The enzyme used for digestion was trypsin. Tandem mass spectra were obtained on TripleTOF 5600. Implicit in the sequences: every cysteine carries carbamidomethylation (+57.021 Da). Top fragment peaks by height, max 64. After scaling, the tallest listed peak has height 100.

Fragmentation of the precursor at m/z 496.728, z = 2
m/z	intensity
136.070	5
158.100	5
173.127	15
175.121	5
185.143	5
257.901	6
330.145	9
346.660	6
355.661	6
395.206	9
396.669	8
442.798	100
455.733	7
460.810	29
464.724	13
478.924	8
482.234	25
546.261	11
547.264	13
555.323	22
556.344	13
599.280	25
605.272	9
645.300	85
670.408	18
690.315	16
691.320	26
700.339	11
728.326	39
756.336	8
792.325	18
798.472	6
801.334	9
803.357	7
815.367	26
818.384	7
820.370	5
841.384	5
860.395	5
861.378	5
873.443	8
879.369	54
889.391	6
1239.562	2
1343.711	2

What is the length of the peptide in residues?
The peptide has 8 residues.

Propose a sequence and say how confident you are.
- LSM(+15.99)YSYGR (almost certain, 99%)

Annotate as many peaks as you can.
173.127 (a2), 175.121 (y1), 330.145 (b3-H2O), 395.206 (y3), 396.669 (y6++), 482.234 (y4), 645.300 (y5), 792.325 (y6), 815.367 (y7-CH4SO), 879.369 (y7)

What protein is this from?
Actin-like protein 7A (ACTL7A, A0A8D1FNL3), residues 208 to 215.

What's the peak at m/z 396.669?
Ion: y6++. m/z: 396.669. Corresponds to the last 6 residues (MYSYGR), charge 2+.

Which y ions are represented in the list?
y1, y3, y4, y5, y6 and y7.